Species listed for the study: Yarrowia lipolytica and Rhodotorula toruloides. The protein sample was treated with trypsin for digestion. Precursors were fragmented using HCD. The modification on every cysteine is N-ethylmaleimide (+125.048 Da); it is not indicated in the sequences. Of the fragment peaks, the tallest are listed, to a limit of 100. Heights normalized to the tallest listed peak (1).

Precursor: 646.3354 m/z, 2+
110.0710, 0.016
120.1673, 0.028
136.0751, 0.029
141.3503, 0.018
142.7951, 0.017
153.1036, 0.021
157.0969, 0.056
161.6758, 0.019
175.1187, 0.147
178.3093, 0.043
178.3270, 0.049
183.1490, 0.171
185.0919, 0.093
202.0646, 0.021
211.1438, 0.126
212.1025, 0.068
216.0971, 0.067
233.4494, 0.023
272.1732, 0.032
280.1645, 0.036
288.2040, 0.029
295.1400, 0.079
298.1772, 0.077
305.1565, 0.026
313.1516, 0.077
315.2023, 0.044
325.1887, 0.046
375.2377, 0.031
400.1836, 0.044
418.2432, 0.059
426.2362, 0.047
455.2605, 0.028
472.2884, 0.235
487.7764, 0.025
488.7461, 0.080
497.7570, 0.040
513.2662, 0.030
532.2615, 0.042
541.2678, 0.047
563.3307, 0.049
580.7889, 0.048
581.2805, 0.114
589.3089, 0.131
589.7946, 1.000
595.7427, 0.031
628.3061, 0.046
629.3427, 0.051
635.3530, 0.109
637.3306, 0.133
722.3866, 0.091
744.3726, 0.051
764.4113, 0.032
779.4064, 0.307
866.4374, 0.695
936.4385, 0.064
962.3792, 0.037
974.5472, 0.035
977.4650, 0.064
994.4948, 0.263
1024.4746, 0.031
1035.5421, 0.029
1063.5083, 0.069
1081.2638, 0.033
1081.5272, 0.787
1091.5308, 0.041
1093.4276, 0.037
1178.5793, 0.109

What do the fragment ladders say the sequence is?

Precursor (2+) at m/z 646.3354: neutral mass 1290.656 Da.

Starting from water plus a proton (19.018), the y series reads from the C-terminus:
y1 175.1187: +156.1009 = R
y2 288.2040: +113.0853 = L/I
y3 375.2377: +87.0337 = S
y4 472.2884: +97.0507 = P
y5 635.3530: +163.0646 = Y
y6 722.3866: +87.0336 = S
y7 779.4064: +57.0198 = G
y8 866.4374: +87.0310 = S
y9 994.4948: +128.0574 = Q
y10 1081.5272: +87.0324 = S
y11 1178.5793: +97.0521 = P
Remainder from the last y ion to MH+: 113.08 = L/I

b series, reading in from the N-terminus, initial value a proton (1.007):
b2 211.1438: +210.1365 = possibly L/I + P (order not shown)
b3 298.1772: +87.0334 = S
b4 426.2362: +128.0590 = Q
b5 513.2662: +87.0300 = S

The match is the peptide LPSQSGSYPSLR. Its calculated mass is 1290.657 Da. These steps cannot tell L from I.

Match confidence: confident, 99%
Marked peaks: Imm-Y 136.0751; internal-PS-CO 157.0969; y1 175.1187; a2 183.1490; internal-PS 185.0919; b2 211.1438; internal-SQ 216.0971; b3-H2O 280.1645; y2 288.2040; internal-PSQ-H2O 295.1400; b3 298.1772; internal-PSQ 313.1516; y3 375.2377; internal-PSQS 400.1836; b4 426.2362; y4-NH3 455.2605; y4 472.2884; y9-H2O++ 488.7461; y9++ 497.7570; b5 513.2662; y10-H2O++ 532.2615; y10++ 541.2678; y11-H2O++ 580.7889; y11-NH3++ 581.2805; y11++ 589.7946; y5 635.3530; p-H2O++ 637.3306; y6 722.3866; y7 779.4064; y8 866.4374; y9-NH3 977.4650; y9 994.4948; y10-H2O 1063.5083; y10 1081.5272; y11 1178.5793